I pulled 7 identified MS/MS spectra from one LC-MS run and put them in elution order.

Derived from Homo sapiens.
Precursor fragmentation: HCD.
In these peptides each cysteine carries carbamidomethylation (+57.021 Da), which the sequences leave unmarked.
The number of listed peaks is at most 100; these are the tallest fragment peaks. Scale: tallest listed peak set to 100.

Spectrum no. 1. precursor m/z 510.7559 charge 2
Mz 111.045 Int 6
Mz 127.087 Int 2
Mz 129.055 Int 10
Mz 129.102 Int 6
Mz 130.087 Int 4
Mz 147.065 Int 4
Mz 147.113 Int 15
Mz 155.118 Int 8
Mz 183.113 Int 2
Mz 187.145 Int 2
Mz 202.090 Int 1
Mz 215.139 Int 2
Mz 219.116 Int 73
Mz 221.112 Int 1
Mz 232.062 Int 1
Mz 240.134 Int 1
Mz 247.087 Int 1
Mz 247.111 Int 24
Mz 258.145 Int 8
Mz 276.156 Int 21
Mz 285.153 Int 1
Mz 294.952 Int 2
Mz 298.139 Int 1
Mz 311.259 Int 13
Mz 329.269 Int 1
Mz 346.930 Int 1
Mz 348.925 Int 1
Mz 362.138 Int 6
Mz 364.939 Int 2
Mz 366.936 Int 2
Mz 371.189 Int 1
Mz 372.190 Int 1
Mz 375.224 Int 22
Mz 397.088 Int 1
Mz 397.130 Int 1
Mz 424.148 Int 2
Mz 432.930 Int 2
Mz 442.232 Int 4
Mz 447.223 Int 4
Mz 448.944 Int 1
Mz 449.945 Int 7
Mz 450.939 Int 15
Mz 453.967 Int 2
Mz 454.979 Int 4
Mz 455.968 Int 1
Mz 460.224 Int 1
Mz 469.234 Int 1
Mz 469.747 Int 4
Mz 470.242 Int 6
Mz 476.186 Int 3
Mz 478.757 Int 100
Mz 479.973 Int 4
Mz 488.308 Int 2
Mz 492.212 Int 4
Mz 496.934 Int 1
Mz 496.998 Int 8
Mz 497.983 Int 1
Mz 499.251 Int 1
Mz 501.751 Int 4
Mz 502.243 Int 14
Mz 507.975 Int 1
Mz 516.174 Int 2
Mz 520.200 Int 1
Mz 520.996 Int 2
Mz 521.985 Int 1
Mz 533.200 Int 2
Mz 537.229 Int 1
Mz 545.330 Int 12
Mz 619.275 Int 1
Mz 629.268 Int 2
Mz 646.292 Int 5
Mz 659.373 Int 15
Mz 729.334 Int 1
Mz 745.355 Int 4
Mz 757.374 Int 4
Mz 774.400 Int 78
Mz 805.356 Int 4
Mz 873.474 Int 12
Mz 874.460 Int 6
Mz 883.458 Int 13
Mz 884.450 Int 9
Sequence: M(+15.99)VDNGIVEK, 99%
Theoretical neutral mass: 1019.4957 Da
Intensity explained: 70%
Precursor neutral mass: 1019.497 Da
Marked peaks: y1-H2O at 129.102, y1-NH3 at 130.087, y1 at 147.113, b2-CH4SO at 183.113, a2 at 219.116, b2 at 247.111, y2-H2O at 258.145, y2 at 276.156, internal NGI at 285.153, b3-CH4SO at 298.139, b3 at 362.138, y3 at 375.224, b4 at 476.186, prec-CH4SO++ at 478.757, y4 at 488.308, prec-H2O++ at 501.751, prec-NH3++ at 502.243, b5-NH3 at 516.174, b5 at 533.200, y5 at 545.330, b6 at 646.292, y6 at 659.373, b7 at 745.355, y7-NH3 at 757.374, y7 at 774.400, y8 at 873.474

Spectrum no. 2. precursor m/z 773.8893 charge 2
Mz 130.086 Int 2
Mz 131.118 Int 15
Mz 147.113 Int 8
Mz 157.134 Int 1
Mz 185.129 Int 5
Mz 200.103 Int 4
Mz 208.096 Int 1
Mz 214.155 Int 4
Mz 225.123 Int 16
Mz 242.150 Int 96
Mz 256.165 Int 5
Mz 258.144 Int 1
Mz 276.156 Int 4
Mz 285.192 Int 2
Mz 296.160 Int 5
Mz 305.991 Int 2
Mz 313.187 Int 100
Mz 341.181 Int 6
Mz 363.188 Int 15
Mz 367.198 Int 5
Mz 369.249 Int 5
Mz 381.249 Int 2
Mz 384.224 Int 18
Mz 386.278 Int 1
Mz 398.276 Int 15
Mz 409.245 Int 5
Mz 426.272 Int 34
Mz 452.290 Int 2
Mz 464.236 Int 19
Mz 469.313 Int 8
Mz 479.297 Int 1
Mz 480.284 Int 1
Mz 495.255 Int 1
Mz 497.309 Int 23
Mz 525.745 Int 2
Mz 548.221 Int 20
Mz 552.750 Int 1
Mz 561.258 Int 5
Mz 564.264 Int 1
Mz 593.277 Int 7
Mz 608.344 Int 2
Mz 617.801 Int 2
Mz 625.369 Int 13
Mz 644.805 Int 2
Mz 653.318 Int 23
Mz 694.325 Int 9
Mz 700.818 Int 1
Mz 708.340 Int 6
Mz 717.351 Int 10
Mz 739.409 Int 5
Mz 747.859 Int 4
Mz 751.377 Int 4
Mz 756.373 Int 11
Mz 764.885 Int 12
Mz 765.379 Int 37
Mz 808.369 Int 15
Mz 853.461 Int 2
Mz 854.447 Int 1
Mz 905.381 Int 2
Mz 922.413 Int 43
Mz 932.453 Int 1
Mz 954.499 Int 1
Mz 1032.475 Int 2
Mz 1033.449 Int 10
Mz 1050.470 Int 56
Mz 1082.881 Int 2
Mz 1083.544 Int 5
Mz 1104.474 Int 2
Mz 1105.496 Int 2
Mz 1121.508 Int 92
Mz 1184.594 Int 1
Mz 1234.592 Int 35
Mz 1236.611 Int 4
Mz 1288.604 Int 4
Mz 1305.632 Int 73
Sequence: LQALAQNNTETSEK, 99%
Theoretical neutral mass: 1545.7635 Da
Intensity explained: 90%
Precursor neutral mass: 1545.764 Da
Marked peaks: y1-NH3 at 130.086, y1 at 147.113, internal AL-CO at 157.134, internal AL at 185.129, internal QA at 200.103, a2 at 214.155, b2-NH3 at 225.123, b2 at 242.150, internal ALA at 256.165, y2-H2O at 258.144, y2 at 276.156, a3 at 285.192, b3-NH3 at 296.160, b3 at 313.187, y3 at 363.188, internal QALA at 384.224, a4 at 398.276, b4-NH3 at 409.245, b4 at 426.272, y4 at 464.236, a5 at 469.313, b5-H2O at 479.297, b5-NH3 at 480.284, b5 at 497.309, y9++ at 525.745, y10-NH3++ at 552.750, y10++ at 561.258, y5 at 593.277, b6-NH3 at 608.344, y11++ at 617.801, b6 at 625.369, y12-NH3++ at 644.805, y12++ at 653.318, y6 at 694.325, y13-H2O++ at 708.340, y13++ at 717.351, b7 at 739.409, prec-H2O++ at 764.885, prec-NH3++ at 765.379, y7 at 808.369, b8 at 853.461, y8-NH3 at 905.381, y8 at 922.413, b9 at 954.499, y9-NH3 at 1033.449, y9 at 1050.470, b10 at 1083.544, y10-NH3 at 1104.474, y10 at 1121.508, b11 at 1184.594, y11 at 1234.592, y12-NH3 at 1288.604, y12 at 1305.632

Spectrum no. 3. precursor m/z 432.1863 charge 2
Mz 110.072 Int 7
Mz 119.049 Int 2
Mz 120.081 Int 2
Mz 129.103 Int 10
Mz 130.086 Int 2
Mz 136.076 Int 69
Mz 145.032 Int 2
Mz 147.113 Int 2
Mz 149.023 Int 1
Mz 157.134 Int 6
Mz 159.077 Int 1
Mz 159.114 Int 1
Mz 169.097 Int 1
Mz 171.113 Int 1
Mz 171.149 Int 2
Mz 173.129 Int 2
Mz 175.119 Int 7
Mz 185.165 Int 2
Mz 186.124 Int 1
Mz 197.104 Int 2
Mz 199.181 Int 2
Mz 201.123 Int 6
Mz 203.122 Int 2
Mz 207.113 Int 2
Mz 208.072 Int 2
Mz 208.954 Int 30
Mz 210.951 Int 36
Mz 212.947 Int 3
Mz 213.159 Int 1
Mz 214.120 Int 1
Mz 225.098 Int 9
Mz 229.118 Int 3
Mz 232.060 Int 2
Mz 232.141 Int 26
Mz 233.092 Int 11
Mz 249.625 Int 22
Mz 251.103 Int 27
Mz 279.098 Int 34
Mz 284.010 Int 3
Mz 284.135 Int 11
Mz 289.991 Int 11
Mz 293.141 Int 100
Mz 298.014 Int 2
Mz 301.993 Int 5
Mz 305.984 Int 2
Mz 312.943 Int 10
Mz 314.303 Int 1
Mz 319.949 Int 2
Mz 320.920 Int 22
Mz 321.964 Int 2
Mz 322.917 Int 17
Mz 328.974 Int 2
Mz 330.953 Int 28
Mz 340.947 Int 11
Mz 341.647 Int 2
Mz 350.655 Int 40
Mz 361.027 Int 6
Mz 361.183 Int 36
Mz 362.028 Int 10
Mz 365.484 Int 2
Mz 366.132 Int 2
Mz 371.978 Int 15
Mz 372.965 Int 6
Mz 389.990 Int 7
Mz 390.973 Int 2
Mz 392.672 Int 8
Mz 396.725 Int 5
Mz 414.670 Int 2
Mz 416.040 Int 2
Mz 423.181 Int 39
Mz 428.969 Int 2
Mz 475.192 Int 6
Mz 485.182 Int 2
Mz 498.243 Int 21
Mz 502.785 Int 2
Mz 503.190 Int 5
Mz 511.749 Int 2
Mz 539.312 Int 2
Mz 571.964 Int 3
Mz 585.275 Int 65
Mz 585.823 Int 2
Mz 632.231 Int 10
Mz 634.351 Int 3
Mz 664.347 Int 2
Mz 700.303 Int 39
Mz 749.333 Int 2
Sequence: YDSHEGR, 99%
Theoretical neutral mass: 862.3569 Da
Intensity explained: 63%
Precursor neutral mass: 862.358 Da
Marked peaks: H immonium at 110.072, Y immonium at 136.076, y1 at 175.119, internal SH-CO at 197.104, internal SH at 225.098, y2 at 232.141, y4++ at 249.625, a2 at 251.103, b2 at 279.098, y5-H2O++ at 284.135, y5++ at 293.141, y6-H2O++ at 341.647, y6++ at 350.655, y3 at 361.183, b3 at 366.132, prec-H2O++ at 423.181, a4 at 475.192, b4-H2O at 485.182, y4 at 498.243, b4 at 503.190, y5 at 585.275, b5 at 632.231, y6 at 700.303

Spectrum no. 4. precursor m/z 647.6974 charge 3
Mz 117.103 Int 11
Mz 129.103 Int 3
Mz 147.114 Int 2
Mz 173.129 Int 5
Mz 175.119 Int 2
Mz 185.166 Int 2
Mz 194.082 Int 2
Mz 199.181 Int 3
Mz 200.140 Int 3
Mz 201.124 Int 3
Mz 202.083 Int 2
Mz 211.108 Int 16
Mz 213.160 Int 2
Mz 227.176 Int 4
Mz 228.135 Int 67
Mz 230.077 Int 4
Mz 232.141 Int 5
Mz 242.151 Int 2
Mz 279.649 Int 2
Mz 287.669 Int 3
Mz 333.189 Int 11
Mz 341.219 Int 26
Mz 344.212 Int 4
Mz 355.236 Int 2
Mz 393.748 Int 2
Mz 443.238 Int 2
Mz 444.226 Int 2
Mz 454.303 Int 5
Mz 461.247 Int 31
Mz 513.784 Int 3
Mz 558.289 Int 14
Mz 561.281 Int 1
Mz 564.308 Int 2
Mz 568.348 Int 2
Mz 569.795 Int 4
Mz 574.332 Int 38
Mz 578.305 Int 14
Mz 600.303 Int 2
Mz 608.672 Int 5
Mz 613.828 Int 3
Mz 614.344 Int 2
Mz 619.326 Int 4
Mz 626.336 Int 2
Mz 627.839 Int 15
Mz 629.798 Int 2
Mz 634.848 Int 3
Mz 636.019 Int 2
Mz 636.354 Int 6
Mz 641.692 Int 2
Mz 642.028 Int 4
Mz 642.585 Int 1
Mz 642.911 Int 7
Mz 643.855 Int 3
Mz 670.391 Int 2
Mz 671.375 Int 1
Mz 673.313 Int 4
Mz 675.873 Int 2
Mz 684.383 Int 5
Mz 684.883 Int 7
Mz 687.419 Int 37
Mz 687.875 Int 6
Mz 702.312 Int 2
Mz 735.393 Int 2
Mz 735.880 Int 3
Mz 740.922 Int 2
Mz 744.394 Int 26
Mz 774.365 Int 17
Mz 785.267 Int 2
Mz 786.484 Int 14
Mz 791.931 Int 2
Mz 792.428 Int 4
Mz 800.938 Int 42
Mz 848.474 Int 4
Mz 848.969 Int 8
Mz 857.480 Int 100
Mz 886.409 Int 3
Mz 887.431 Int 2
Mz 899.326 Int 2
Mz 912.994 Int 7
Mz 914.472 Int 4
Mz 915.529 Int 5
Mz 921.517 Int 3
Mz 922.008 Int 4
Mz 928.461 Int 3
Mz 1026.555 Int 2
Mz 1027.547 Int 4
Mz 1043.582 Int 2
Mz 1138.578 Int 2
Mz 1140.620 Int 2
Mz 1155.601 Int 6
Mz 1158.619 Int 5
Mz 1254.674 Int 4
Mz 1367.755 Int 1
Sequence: VQLLNSKDQEVLLQTGR, 99%
Theoretical neutral mass: 1940.0691 Da
Intensity explained: 81%
Precursor neutral mass: 1940.070 Da
Marked peaks: y1 at 175.119, internal VL-CO at 185.166, internal LL-CO at 199.181, a2 at 200.140, internal NS at 202.083, b2-NH3 at 211.108, internal VL at 213.160, internal LL at 227.176, b2 at 228.135, y2 at 232.141, internal QL at 242.151, y5++ at 287.669, y3 at 333.189, b3 at 341.219, y6++ at 344.212, internal QLL at 355.236, y7++ at 393.748, y4-H2O at 443.238, y4-NH3 at 444.226, b4 at 454.303, y4 at 461.247, b9++ at 513.784, b5 at 568.348, b10-NH3++ at 569.795, y5 at 574.332, b10++ at 578.305, b11-NH3++ at 619.326, b11++ at 627.839, y11-H2O++ at 634.848, prec-H2O+++ at 641.692, prec-NH3+++ at 642.028, y11++ at 643.855, y6-NH3 at 670.391, b12-NH3++ at 675.873, b12++ at 684.383, b12++ isotope at 684.883, y6 at 687.419, y13-H2O++ at 735.393, y13-NH3++ at 735.880, b13++ at 740.922, y13++ at 744.394, y7 at 786.484, y14-H2O++ at 791.931, y14-NH3++ at 792.428, y14++ at 800.938, y15-H2O++ at 848.474, y15-NH3++ at 848.969, y15++ at 857.480, y16-NH3++ at 912.994, y8 at 915.529, y16++ at 921.517, b9 at 1026.555, y9 at 1043.582, b10-NH3 at 1138.578, b10 at 1155.601, y10 at 1158.619, b11 at 1254.674, b12 at 1367.755

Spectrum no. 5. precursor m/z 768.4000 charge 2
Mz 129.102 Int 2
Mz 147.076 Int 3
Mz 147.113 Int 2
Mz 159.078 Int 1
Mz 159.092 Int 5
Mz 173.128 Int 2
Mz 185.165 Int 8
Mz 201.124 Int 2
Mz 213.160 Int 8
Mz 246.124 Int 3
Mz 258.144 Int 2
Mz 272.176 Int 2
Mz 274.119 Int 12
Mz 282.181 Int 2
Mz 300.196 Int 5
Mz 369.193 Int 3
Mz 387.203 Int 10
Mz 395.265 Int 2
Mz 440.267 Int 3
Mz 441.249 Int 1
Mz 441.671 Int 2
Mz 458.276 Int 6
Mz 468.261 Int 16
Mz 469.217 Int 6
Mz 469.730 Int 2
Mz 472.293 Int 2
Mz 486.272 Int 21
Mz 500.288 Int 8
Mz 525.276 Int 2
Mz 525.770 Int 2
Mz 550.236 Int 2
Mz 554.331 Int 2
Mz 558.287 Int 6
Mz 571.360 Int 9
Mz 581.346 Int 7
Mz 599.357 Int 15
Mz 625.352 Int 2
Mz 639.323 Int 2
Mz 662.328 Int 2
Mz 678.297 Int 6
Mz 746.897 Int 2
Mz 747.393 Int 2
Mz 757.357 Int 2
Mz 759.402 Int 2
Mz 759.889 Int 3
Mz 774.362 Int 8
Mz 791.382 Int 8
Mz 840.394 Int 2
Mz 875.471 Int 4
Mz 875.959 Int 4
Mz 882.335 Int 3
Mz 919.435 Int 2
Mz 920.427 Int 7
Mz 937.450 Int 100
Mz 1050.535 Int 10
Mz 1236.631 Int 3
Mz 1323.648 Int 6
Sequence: VLSWIPSNNHQLQ, 99%
Theoretical neutral mass: 1534.7892 Da
Intensity explained: 80%
Precursor neutral mass: 1534.785 Da
Marked peaks: y1 at 147.076, W immonium at 159.092, internal LS-CO at 173.128, a2 at 185.165, internal LS at 201.124, b2 at 213.160, internal SW-CO at 246.124, internal SW at 274.119, b3-H2O at 282.181, b3 at 300.196, internal LSW-H2O at 369.193, internal LSW at 387.203, a4 at 458.276, b4-H2O at 468.261, b4 at 486.272, internal LSWI at 500.288, y4 at 525.276, y9++ at 525.770, internal PSNNH at 550.236, a5 at 571.360, b5-H2O at 581.346, b5 at 599.357, y5 at 639.323, y11++ at 662.328, internal PSNNHQ at 678.297, prec-H2O++ at 759.402, prec-NH3++ at 759.889, y7 at 840.394, y8-H2O at 919.435, y8-NH3 at 920.427, y8 at 937.450, y9 at 1050.535, y11 at 1323.648

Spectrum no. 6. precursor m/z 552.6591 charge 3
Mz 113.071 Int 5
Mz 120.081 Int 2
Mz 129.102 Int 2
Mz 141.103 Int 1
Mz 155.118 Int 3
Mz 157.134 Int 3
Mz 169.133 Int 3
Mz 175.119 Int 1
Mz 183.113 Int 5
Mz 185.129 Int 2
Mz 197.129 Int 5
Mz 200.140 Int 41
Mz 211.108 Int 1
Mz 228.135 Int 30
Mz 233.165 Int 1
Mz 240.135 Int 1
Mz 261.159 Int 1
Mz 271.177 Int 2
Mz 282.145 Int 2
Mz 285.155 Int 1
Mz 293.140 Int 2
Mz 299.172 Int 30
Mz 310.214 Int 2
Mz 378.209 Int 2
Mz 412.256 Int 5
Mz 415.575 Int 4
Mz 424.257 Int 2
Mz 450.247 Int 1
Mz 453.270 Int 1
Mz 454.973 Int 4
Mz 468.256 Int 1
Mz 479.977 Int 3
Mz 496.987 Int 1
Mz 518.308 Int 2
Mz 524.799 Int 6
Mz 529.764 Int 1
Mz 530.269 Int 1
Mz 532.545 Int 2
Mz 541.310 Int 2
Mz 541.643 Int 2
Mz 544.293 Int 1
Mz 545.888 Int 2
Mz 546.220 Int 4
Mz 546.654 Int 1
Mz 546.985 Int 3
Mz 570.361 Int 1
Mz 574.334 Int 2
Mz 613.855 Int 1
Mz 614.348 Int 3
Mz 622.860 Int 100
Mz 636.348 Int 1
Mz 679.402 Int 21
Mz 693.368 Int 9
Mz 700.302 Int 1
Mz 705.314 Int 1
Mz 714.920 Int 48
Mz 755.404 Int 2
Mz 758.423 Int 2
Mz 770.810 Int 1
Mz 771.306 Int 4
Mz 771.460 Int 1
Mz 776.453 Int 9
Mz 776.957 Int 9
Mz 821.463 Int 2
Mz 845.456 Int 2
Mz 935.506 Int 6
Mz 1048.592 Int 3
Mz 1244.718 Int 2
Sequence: NLAIPVINKAKM(+15.99)LSAG, 90%
Theoretical neutral mass: 1654.9440 Da
Intensity explained: 79%
Precursor neutral mass: 1654.955 Da
Marked peaks: internal LA-CO at 157.134, internal PV-CO at 169.133, internal LA at 185.129, internal PV at 197.129, a2 at 200.140, b2-NH3 at 211.108, b2 at 228.135, a3 at 271.177, b3-NH3 at 282.145, b3 at 299.172, internal IPV at 310.214, b4 at 412.256, internal PVIN at 424.257, y13+++ at 453.270, y9++ at 468.256, y10++ at 524.799, prec-H2O+++ at 546.654, prec-NH3+++ at 546.985, y11++ at 574.334, y12-H2O++ at 613.855, y12-NH3++ at 614.348, y12++ at 622.860, y13++ at 679.402, y7 at 693.368, y14++ at 714.920, y15++ at 771.460, y8 at 821.463, y9 at 935.506, y10 at 1048.592, y12 at 1244.718

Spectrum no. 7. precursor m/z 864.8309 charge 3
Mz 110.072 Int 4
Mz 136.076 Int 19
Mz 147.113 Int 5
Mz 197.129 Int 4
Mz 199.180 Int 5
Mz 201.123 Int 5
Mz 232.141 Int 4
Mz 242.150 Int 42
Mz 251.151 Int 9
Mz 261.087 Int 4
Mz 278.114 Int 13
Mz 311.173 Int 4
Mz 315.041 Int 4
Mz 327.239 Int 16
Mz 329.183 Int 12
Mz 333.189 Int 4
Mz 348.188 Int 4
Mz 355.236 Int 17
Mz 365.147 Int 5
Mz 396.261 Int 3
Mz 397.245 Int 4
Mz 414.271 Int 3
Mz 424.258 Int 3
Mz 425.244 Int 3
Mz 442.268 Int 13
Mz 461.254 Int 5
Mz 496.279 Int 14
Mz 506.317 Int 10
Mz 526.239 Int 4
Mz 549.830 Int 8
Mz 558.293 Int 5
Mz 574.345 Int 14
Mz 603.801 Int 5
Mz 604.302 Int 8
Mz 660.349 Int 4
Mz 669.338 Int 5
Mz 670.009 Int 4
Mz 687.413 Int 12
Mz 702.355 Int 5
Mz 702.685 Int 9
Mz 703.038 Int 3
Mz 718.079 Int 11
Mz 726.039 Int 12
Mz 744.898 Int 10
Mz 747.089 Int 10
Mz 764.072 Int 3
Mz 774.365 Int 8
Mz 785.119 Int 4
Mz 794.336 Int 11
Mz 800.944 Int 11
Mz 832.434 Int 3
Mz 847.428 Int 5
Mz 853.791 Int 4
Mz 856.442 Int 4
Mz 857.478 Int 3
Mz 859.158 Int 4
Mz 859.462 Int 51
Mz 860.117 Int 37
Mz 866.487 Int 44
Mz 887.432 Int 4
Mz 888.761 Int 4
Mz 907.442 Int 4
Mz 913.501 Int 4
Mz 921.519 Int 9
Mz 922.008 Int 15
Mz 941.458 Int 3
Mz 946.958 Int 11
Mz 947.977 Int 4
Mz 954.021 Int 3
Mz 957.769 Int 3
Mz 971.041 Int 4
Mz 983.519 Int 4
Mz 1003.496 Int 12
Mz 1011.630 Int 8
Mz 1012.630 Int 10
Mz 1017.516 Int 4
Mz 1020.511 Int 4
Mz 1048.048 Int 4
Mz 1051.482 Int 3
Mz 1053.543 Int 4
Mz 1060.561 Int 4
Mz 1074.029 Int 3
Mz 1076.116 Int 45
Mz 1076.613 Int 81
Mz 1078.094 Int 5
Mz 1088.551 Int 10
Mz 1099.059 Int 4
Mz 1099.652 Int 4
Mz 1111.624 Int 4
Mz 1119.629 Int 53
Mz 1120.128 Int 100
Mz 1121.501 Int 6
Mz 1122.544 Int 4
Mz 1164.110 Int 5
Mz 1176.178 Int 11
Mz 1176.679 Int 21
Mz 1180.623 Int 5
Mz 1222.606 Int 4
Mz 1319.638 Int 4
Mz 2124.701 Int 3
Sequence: AGLISPLVQLLNSKDQEVLLQTGR, 90%
Theoretical neutral mass: 2591.4647 Da
Intensity explained: 44%
Precursor neutral mass: 2591.471 Da
Marked peaks: y2 at 232.141, b3 at 242.150, a4 at 327.239, y3 at 333.189, b4 at 355.236, internal SPLV at 397.245, a5 at 414.271, b5-H2O at 424.258, b5 at 442.268, y4 at 461.254, y6 at 687.413, y14++ at 800.944, y15++ at 857.478, prec-NH3+++ at 859.158, y16++ at 921.519, y17++ at 971.041, y19++ at 1076.116, y19++ isotope at 1076.613, y20++ at 1119.629, y20++ isotope at 1120.128, y21++ at 1176.178, y21++ isotope at 1176.679